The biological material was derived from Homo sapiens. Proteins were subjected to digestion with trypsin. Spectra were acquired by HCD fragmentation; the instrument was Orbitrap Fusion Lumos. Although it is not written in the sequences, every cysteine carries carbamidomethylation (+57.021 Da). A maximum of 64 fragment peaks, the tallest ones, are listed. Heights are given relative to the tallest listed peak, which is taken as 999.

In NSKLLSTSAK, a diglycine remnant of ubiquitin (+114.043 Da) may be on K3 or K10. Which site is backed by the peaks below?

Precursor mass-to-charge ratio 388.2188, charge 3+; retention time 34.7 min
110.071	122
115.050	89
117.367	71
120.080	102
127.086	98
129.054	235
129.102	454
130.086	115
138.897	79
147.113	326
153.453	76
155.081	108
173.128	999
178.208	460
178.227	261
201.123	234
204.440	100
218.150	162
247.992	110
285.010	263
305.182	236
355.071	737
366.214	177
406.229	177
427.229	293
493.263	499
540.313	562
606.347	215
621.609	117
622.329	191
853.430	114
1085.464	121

Checked against y1 at 147.113, y3 at 305.182 and y5 at 493.263: K3 fits, no fit for K10. So it is K3: NSK[GG]LLSTSAK.

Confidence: 0.99
Matched peaks: 129.102 [y1-H2O], 130.086 [y1-NH3], 147.113 [y1], 201.123 [y2-NH3], 218.150 [y2], 305.182 [y3], 406.229 [y4], 493.263 [y5], 606.347 [y6]